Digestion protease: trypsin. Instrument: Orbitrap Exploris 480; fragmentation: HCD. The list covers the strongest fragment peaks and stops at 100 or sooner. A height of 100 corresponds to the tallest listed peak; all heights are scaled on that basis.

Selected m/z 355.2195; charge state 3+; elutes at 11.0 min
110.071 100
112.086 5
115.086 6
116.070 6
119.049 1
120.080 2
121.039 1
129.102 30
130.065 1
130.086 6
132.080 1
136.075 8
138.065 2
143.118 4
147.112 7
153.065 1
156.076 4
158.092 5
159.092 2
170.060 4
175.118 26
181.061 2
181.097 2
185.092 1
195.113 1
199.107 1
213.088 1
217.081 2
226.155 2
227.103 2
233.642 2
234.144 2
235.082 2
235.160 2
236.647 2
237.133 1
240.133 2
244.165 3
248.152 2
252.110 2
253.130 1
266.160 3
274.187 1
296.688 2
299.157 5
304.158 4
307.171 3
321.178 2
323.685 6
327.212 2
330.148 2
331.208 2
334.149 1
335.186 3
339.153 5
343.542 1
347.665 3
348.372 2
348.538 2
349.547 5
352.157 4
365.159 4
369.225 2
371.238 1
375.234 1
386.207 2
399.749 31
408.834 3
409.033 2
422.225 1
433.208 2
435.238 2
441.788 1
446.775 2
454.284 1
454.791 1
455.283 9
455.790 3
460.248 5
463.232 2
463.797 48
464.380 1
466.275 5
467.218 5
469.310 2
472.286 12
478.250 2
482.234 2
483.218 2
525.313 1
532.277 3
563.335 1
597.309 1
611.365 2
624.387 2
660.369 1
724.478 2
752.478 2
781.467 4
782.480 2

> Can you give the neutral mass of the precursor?
The value is 1062.637 Da, the product of (m/z − 1.00728) and 3.

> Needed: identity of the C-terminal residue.
Arginine, R.

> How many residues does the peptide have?
9 residues long.

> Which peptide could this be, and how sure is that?
HKGIRPTVR
Certainty: very high, 99%
Lower-ranked matches: none

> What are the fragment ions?
175.12 y_1 +R, 274.19 y_2 +V, 375.23 y_3 +T, 472.29 y_4 +P, 236.65 y_4^2, 371.24 y_6^2 +IR, 399.75 y_7^2 +G, 463.80 y_8^2 +K, 266.16 b_2 +HK, 296.69 b_5^2 +GIR, 158.09 y_1-17, 611.37 y_5-17, 781.47 y_7-17, 454.79 y_8-18^2, 455.28 y_8-17^2, 248.15 b_2-18, 349.55 p-17^3, 181.10 int(PT-18), 199.11 int(PT), 327.21 int(GIR), 110.07 imm(H), 112.09 imm(R-17)